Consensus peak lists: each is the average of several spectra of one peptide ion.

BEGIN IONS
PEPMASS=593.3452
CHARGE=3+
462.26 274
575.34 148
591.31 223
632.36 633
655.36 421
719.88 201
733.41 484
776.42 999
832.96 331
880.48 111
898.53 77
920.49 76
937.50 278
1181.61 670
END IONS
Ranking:
* IIIEKPFGFTGLSSLR: 99%
Modified residues: none | Matched intensity: 98% | Backbone bonds with an ion: 11 of 15 | Order taken from the database: P6-F7, S13-R16
Fragment matches: y4 (462.26) | y5 (575.34) | y11^2 (591.31) | y6 (632.36) | y12^2 (655.36) | y13^2 (719.88) | y7 (733.41) | y14^2 (776.42) | y15^2 (832.96) | y8 (880.48) | b8 (898.53) | y9 (937.50) | y11 (1181.61)

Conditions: Biological source: Zea mays. The peptide ions were fragmented by CID.